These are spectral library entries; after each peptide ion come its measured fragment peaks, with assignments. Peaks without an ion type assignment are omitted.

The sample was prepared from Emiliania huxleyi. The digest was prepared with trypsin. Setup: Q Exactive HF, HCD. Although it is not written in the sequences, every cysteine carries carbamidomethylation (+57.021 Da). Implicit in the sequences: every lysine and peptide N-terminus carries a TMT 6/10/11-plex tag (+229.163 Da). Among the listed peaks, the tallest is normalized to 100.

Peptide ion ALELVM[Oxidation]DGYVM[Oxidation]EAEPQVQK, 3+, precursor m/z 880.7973
136.076 40 Imm-Y
198.124 9 int. PQ-CO
226.119 43 int. PQ
230.170 100 cleaved tag
247.112 8 int. VM[Oxidation]
249.091 5 int. M[Oxidation]E-CO
259.075 15 int. M[Oxidation]E-H2O
263.070 15 int. M[Oxidation]D
273.213 26 a1+
277.085 21 int. M[Oxidation]E
301.208 50 b1+
320.091 10 int. M[Oxidation]DG
325.188 10 int. PQV
330.112 4 int. M[Oxidation]EA-H2O
348.123 10 int. M[Oxidation]EA
376.154 5 int. VM[Oxidation]E
376.276 59 y1+
386.297 9 a2+
406.248 4 y5-NH3++
414.292 23 b2+
414.761 11 y5++
486.324 6 y2-H2O+
487.308 16 y2-NH3+
504.335 37 y2+
543.335 32 b3+
603.403 38 y3+
656.418 38 b4+
714.436 4 y4-NH3+
731.463 4 y4+
755.487 22 b5+
828.514 34 y5+
953.550 4 b7-CH4SO+
1017.551 4 b7+
1074.570 8 b8+
How sure: 99%

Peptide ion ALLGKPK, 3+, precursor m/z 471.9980
230.170 100 cleaved tag
273.212 12 a1+
301.207 27 b1+
376.276 15 y1+
386.296 4 a2+
414.292 16 b2+
444.308 6 y4++
455.318 2 y2-H2O+
500.850 3 y5++
527.376 7 b3+
528.373 3 int. LGK
557.392 3 y6++
584.397 4 b4+
How sure: 98%

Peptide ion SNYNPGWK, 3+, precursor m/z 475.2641
136.076 16 Imm-Y
159.092 11 Imm-W
230.171 100 cleaved tag
273.168 3 y2-NH3++
289.207 2 a1+
317.203 7 b1+
359.250 2 y1-NH3+
376.276 41 y1+
403.250 3 a2+
431.245 11 b2+
562.356 7 y2+
566.314 5 a3+
594.309 4 b3+
619.377 6 y3+
708.351 3 b4+
How sure: 99%

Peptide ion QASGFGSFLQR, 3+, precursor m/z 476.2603
117.066 1 int. SG-CO
120.081 100 Imm-F
145.061 2 int. SG
157.109 1 y1-H2O+
158.093 3 y1-NH3+
175.119 16 y1+
177.102 6 int. GF-CO
205.097 1 int. GF
207.113 7 int. SF-CO
230.170 13 cleaved tag
235.108 1 int. SF
242.150 2 int. LQ
286.151 5 y2-NH3+
303.178 9 y2+
330.234 5 a1+
358.229 20 b1+
399.236 1 y3-NH3+
401.271 2 a2+
416.262 16 y3+
429.266 11 b2+
488.303 2 a3+
498.288 3 b3-H2O+
516.298 11 b3+
545.325 2 a4+
555.309 6 b4-H2O+
563.330 6 y4+
573.320 21 b4+
650.362 3 y5+
689.373 2 y6-H2O+
692.393 2 a5+
707.384 6 y6+
720.387 1 b5+
777.410 1 b6+
How sure: 99%